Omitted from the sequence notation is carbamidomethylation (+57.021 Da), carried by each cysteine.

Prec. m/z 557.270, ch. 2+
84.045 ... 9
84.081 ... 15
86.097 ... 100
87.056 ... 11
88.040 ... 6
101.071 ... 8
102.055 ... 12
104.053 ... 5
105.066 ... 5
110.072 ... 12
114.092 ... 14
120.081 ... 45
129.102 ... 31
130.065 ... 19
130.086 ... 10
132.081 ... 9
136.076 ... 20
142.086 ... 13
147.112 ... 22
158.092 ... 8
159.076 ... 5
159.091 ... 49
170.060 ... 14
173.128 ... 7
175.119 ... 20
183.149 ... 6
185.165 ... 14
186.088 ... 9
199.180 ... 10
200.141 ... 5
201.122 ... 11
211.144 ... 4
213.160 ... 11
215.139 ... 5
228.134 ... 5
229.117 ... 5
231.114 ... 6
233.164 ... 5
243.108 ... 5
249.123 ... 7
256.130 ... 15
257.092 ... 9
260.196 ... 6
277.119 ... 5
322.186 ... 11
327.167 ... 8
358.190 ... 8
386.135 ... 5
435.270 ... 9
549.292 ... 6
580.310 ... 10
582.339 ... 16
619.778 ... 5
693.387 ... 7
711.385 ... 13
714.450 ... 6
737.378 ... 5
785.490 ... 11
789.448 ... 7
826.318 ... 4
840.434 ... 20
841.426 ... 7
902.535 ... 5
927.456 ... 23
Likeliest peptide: WSEEFIFR
Probability correct: 99%
Mods: none
Chemical formula: C54H72N12O14
Monoisotopic mass: 1112.5291 Da
Intensity explained: 39%
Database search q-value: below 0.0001
Observed mass: 1112.525 Da
Residues whose order the peaks leave open: S2-E3
Identified fragments:
- y1 +R, 175.12
- y2 +F, 322.19
- y3 +I, 435.27
- y4 +F, 582.34
- y5 +E, 711.39
- y7 +SE, 927.46
- y1-NH3, 158.09
- imm(E-H2O), 84.05
- imm(L/I), 86.10
- imm(E), 102.06
- imm(F), 120.08
- imm(W), 159.09

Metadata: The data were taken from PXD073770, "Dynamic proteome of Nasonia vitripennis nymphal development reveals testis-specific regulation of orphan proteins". Organism(s): Nasonia vitripennis. The proteins had been digested by trypsin. What were the spectra measured on? Q Exactive HF.